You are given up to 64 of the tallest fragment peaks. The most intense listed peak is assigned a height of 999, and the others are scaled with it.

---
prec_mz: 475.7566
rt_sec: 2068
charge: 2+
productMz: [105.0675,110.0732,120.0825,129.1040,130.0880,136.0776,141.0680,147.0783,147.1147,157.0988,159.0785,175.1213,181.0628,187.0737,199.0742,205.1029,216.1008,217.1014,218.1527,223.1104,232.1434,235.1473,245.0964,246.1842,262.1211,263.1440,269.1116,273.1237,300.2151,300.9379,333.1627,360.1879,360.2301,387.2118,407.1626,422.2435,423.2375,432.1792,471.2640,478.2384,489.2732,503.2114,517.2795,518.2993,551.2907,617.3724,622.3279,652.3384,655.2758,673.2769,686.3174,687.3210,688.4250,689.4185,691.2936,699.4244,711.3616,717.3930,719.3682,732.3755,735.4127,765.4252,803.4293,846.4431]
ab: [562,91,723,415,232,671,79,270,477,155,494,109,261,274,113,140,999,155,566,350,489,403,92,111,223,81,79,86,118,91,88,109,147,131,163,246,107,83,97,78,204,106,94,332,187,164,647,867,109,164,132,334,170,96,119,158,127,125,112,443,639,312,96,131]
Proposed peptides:
  SQIAEGFAK - 99%
Mods: none | Molecular formula: C42H67N11O14 | Calculated mass: 949.4869 Da | Backbone bonds with an ion: 6 of 8 | Residues the ladder does not order: S1-Q2, G6-F7
Interpreted peaks: 120.0825 (F immonium), 129.1040 (y1-H2O), 130.0880 (y1-NH3), 147.1147 (y1), 199.0742 (b2-NH3), 216.1008 (b2), 217.1014 (b2 isotope), 218.1527 (y2), 422.2435 (y4), 423.2375 (y8-H2O++), 551.2907 (y5), 622.3279 (y6), 735.4127 (y7), 846.4431 (y8-NH3)

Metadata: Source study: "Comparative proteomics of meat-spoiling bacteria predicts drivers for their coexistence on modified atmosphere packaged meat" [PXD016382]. Cleaved with trypsin. Data were collected with HCD fragmentation on Q Exactive HF-X.